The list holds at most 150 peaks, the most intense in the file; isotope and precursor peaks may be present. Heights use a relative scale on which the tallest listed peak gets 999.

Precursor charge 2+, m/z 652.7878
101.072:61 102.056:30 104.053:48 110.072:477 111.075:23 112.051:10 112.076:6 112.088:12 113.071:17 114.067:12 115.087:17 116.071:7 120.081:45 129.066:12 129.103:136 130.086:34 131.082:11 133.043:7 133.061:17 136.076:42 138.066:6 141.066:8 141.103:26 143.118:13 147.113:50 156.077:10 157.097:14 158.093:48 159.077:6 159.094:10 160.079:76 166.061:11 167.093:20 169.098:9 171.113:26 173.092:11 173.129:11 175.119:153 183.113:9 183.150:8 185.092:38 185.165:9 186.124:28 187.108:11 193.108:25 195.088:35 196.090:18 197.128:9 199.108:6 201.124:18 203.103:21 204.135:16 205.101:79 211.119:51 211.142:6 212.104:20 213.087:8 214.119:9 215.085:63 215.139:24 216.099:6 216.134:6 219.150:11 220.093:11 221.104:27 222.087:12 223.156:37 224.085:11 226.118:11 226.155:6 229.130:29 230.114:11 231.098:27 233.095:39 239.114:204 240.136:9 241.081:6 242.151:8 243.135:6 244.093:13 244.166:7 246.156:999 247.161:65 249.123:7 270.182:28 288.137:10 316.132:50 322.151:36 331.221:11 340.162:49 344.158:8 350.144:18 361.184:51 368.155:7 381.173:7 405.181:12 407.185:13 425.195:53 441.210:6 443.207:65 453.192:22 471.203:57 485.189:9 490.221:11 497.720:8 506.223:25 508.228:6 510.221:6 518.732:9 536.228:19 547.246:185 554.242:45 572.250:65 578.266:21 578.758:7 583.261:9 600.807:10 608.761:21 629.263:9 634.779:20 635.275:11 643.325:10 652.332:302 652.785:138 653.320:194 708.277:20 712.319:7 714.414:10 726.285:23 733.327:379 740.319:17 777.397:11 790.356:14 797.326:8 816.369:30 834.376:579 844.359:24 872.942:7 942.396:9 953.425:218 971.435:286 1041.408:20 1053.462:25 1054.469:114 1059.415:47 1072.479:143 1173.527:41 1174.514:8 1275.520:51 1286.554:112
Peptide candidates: {"MTTHTWGEDAR": "secure, 99%"}
Calculated mass: 1303.5615 Da
Error: -0.4 ppm
Intensity explained: 69%
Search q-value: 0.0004
Protein match: Neuroendocrine convertase 2 (Pcsk2, P21661)
Location: 554-564
Species: Mus musculus
Observed mass: 1303.561 Da
Interpreted peaks:
246.156,y2
834.376,y7
110.072,H immonium
733.327,y6
971.435,y8
953.425,y8-H2O
239.114,int TH
547.246,y5
175.119,y1
1072.479,y9
652.785,p 2+
1054.469,y9-H2O
205.101,a2
572.250,b5
443.207,a4
247.161,y2 iso1
215.085,b2-H2O
471.203,b4
425.195,int HTW
211.119,int TH-CO
361.184,y3
316.132,b3-H2O
340.162,int TTH
104.053,M immonium
158.093,y1-NH3
1059.415,b9
554.242,b5-H2O
1173.527,y10
233.095,b2
185.092,int TT-H2O
322.151,int TTH-H2O
102.056,E immonium
816.369,y7-H2O
229.130,y2-NH3
221.104,int TH-H2O
111.075,H immonium iso1
453.192,b4-H2O
578.266,y10-H2O 2+
203.103,int TT
1041.408,b9-H2O
740.319,b6-H2O
407.185,int HTW-H2O
112.088,R-NH3 immonium
490.221,y4
288.137,int TW
159.094,W immonium
344.158,y3-NH3
578.758,y10-NH3 2+
441.210,int TTHT

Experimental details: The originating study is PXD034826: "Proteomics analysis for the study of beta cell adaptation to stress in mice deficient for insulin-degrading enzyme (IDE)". Species of origin: Mus musculus. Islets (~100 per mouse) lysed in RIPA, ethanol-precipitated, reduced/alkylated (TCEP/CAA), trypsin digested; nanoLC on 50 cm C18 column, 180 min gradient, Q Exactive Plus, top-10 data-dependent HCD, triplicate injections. Sample conditions: strain: NOD; material: pancreatic islets. Proteins were proteolysed with trypsin. Note that fragments of known charge are reported as if singly charged.